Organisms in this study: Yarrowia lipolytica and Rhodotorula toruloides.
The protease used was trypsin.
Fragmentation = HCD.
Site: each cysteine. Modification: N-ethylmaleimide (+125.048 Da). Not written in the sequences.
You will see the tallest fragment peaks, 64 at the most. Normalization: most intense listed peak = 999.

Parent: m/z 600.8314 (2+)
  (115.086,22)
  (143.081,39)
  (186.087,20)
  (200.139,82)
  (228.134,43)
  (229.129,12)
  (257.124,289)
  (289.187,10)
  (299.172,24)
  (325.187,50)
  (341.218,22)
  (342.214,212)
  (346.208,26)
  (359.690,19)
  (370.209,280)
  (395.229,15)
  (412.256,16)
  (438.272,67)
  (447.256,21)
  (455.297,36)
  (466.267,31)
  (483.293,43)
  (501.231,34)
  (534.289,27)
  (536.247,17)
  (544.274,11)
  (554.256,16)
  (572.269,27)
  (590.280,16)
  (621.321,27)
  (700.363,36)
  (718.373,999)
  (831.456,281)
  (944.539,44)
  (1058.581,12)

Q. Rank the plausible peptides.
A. AANIIPSSTGAAK - 99%

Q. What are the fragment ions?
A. 718.373 y8, 257.124 b3, 831.456 y9, 370.209 b4, 342.214 a4, 200.139 y2-H2O, 438.272 int. NIIP, 944.539 y10, 483.293 b5, 228.134 int. NI, 143.081 b2, 700.363 y8-H2O, 455.297 a5, 501.231 int. PSSTGA, 466.267 b5-NH3, 621.321 y7, 534.289 y6, 346.208 y4, 299.172 int. ANI, 341.218 int. NII, 115.086 a2, 447.256 y5, 186.087 int. AN, 359.690 y8++, 412.256 int. ANII, 1058.581 y11, 229.129 a3, 289.187 y3

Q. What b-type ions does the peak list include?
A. b2, b3, b4 and b5.